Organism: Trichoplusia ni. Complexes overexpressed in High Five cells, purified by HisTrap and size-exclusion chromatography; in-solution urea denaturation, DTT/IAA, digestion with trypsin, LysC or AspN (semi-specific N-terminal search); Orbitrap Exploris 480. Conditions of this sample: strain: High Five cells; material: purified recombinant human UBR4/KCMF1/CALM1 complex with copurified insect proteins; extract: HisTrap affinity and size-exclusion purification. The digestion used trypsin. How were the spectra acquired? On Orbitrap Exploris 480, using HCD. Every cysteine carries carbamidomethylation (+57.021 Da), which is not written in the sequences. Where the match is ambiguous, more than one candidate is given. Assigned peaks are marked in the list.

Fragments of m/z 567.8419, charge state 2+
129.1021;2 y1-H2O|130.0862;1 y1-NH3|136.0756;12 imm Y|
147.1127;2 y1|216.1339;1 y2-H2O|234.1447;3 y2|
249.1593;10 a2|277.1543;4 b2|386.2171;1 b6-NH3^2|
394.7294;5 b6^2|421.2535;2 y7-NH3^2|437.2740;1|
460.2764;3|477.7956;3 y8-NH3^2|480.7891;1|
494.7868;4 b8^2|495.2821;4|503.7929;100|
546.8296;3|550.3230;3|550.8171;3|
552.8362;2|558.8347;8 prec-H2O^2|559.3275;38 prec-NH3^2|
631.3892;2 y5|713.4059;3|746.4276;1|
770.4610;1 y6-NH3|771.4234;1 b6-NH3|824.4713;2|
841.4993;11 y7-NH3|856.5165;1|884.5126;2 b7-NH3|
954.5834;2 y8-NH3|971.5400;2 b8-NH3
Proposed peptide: YLARQRLSK
Probability correct: 0.99
Modified residues: none
Calculated monoisotopic mass: 1133.6669 Da
Precursor mass error: +2.0 ppm
Matched intensity: 48%
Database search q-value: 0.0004
Observed mass: 1133.669 Da
Residues whose order the peaks leave open: Y1-L2, A3-R4, Q5-R6